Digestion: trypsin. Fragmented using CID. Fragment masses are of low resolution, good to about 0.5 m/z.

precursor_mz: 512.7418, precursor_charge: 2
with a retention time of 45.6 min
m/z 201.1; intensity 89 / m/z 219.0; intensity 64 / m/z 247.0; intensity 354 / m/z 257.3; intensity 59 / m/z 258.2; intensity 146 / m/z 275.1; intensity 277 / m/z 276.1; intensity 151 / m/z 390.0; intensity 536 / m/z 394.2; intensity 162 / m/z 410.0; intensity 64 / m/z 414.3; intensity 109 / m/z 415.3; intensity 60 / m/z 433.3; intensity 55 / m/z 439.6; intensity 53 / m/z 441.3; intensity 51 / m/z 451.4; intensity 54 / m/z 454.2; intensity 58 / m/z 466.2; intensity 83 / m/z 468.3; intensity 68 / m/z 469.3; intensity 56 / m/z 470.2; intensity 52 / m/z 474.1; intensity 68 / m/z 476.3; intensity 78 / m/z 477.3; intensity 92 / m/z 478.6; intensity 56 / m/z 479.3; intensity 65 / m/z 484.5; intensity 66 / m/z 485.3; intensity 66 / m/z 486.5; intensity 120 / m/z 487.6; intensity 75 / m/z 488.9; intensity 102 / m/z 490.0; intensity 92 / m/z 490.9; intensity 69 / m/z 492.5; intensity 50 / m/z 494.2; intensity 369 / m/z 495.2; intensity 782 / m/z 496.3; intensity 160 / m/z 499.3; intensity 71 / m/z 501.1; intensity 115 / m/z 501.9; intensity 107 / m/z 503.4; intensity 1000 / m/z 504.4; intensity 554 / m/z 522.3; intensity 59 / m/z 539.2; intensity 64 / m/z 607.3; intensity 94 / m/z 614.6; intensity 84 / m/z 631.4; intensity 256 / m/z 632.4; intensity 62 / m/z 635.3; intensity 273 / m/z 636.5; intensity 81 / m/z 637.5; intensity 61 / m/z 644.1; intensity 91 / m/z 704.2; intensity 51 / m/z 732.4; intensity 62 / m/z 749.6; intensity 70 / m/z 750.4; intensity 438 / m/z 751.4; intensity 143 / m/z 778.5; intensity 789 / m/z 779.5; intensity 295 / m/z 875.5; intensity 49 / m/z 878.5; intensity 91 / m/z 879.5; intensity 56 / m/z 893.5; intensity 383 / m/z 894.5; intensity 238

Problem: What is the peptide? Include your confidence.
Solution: MDFQLDQK (prob. 99%)

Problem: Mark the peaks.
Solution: 275.1 y2 | 503.4 y4 | 631.4 y5 | 778.5 y6 | 390.0 y6^2+ | 893.5 y7 | 247.0 b2 | 394.2 b3 | 522.3 b4 | 635.3 b5 | 750.4 b6 | 878.5 b7 | 257.3 y2-H2O | 258.2 y2-NH3 | 485.3 y4-H2O | 875.5 y7-H2O | 732.4 b6-H2O | 219.0 a2 | 607.3 a5 | 632.4 y5 13C | 751.4 b6 13C | 779.5 y6 13C | 879.5 b7 13C | 894.5 y7 13C

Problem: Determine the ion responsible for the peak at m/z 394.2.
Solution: The ion observed at m/z 394.2 is b3. It represents the first 3 residues (MDF), charge 1+.

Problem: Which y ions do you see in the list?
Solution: y2, y4, y5, y6 and y7.

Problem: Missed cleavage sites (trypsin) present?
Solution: None present.

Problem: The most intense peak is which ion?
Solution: Peak at m/z 503.4, assigned y4: the last 4 residues (LDQK), charge 1+.